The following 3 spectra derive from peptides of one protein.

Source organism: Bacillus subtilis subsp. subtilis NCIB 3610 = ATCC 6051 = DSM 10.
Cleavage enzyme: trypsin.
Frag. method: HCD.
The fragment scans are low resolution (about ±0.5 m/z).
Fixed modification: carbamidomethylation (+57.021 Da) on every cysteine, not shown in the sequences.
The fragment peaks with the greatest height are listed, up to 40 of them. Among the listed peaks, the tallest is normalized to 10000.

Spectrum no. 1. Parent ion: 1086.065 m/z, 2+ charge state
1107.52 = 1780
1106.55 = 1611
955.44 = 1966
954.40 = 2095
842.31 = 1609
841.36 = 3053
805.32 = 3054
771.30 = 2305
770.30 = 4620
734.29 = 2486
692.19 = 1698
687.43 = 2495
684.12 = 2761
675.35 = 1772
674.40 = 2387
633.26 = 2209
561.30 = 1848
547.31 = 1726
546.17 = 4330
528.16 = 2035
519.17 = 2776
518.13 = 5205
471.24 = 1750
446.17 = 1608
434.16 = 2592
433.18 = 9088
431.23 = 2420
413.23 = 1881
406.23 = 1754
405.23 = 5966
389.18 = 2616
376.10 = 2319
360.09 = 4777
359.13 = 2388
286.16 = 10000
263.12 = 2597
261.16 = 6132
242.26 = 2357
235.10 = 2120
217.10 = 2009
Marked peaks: 261.16: y3 +GGK | 360.09: y4 +V | 431.23: y5 +A | 518.13: y6 +S | 633.26: y7 +D | 770.30: y8 +H | 841.36: y9 +A | 954.40: y10 +L | 286.16: b3 +GID | 433.18: b4 +F | 546.17: b5 +I | 674.40: b6 +Q | 805.32: b7 +M | 413.23: y5-H2O | 528.16: b5-H2O | 405.23: a4 | 434.16: b4 isotope | 547.31: b5 isotope | 771.30: y8 isotope | 842.31: y9 isotope
Assignment: GIDFIQMPTTLLAHDSAVGGK
Conf.: 99%
Alternative assignments: none close

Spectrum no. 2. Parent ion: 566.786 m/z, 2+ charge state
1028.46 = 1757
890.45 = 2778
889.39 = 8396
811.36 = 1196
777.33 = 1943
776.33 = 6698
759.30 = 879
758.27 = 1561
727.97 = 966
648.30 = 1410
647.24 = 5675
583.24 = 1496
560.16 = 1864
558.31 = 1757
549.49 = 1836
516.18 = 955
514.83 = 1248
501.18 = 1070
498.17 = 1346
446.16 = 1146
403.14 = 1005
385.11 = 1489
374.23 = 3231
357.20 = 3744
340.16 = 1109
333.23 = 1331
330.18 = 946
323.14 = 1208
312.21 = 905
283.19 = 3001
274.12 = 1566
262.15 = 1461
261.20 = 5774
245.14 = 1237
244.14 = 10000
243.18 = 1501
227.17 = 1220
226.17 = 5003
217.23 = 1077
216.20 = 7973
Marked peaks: 261.20: y2 +NK | 374.23: y3 +L | 560.16: y4 +W | 647.24: y5 +S | 776.33: y6 +E | 889.39: y7 +L | 244.14: b2 +NE | 357.20: b3 +L | 243.18: y2-H2O | 758.27: y6-H2O | 226.17: b2-H2O | 340.16: b3-NH3 | 216.20: a2 | 648.30: y5 isotope | 777.33: y6 isotope | 890.45: y7 isotope
Assignment: NELESWLNK
Conf.: 99%
Alternative assignments: none close

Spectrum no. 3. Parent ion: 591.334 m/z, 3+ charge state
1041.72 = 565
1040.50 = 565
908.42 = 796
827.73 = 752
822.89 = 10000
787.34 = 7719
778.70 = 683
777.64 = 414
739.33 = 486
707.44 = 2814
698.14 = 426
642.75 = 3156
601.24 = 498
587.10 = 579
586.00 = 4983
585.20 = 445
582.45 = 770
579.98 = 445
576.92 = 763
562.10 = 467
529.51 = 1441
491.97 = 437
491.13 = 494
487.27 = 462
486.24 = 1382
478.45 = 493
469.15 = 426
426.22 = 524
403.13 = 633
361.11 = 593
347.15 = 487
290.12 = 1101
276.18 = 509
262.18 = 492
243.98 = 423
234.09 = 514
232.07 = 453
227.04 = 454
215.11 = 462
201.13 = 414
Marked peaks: 276.18: y2 +TR | 486.24: y4 +PL | 529.51: y9²⁺ | 586.00: y10²⁺ +L | 642.75: y11²⁺ +L | 787.34: y13²⁺ +CE | 822.89: y14²⁺ +A | 487.27: y4 isotope
Assignment: KACELLTSLNRPLTR
Conf.: 99%
Alternative assignments: none close

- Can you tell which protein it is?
  3-dehydroquinate synthase (aroB, P31102).

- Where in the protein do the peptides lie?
  KACELLTSLNRPLTR (24-38), GIDFIQMPTTLLAHDSAVGGK (122-142), NELESWLNK (347-355).

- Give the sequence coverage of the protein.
  The covered part amounts to 45 of 362 residues (12%).